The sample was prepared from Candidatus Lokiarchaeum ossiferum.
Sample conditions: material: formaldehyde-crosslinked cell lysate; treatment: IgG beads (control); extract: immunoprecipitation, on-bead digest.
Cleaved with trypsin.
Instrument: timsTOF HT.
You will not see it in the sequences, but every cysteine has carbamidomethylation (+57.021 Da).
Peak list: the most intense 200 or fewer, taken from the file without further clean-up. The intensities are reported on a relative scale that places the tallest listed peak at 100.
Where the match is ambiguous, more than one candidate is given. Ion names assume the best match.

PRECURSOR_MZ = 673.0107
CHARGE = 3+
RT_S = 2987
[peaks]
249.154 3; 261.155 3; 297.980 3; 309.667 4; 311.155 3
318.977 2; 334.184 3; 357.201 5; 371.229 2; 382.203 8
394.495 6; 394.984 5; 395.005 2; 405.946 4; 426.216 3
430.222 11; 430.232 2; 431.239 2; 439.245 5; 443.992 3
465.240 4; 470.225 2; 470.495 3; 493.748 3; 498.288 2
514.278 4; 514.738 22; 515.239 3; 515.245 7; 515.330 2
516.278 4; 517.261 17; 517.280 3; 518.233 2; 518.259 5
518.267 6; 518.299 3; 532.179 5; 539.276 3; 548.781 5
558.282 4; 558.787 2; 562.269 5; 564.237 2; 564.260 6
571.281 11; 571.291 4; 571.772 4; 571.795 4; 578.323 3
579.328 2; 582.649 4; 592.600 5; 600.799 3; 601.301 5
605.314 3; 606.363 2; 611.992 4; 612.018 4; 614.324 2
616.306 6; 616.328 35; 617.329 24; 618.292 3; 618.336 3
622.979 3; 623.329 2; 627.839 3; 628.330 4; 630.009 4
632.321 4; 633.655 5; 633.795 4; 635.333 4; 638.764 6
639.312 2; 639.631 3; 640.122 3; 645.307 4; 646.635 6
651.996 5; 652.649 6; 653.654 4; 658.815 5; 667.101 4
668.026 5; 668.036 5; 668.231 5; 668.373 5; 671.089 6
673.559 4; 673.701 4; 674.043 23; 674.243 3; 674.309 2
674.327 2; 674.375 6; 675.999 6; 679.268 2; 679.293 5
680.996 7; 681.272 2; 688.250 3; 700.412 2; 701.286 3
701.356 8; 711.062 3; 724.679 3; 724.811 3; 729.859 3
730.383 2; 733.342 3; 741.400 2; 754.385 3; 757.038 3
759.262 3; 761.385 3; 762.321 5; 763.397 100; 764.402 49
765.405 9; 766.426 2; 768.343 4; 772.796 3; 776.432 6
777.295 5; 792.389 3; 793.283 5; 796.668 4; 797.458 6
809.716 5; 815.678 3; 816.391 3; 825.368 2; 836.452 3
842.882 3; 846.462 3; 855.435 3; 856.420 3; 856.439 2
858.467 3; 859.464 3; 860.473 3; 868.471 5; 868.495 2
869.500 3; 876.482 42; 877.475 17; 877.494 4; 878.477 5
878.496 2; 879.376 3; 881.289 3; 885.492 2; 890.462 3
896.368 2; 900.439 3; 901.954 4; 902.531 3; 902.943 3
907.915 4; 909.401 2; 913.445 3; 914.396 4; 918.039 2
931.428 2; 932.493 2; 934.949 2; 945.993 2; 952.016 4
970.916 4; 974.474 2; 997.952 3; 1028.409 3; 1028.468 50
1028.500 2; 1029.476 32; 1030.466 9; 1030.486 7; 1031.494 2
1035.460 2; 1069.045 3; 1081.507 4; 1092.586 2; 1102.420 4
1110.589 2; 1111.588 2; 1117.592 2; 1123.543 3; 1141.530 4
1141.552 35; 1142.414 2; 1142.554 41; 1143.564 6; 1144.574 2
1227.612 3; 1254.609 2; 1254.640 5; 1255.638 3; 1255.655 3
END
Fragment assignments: 430.232 = y4, 517.261 = y5 +S, 616.328 = y6 +V, 763.397 = y7 +F, 382.203 = y7(2+), 876.482 = y8 +I, 902.943 = y16(2+), 465.240 = b4, 578.323 = b5 +I, 741.400 = b6 +Y, 856.420 = b7 +D, 913.445 = b8 +G, 1028.468 = b9 +D, 514.738 = b9(2+), 1141.552 = b10 +I, 571.281 = b10(2+), 1254.640 = b11 +I, 701.356 = b12(2+) +F, 858.467 = y8-H2O, 1123.543 = b10-H2O, 562.269 = b10-H2O(2+), 515.239 = b9(2+) iso1, 617.329 = y6 iso1, 618.336 = y6 iso2, 764.402 = y7 iso1, 765.405 = y7 iso2, 1029.476 = b9 iso1, 1030.486 = b9 iso2, 1031.494 = b9 iso3, 1142.554 = b10 iso1, 1143.564 = b10 iso2, 1144.574 = b10 iso3, 1255.638 = b11 iso1
Candidates:
* IVHDIYDGDIIFVSPEGK (high, 99%)
Mods: none
Formula: C93H141N21O29
Mass error: -5.0 ppm
Intensity explained: 46%
Bond coverage: 12 of 17
Taxon: Candidatus Lokiarchaeum
Neutral mass: 2016.010 Da
Order taken from the database: I1-V2, H3-D4, P15-K18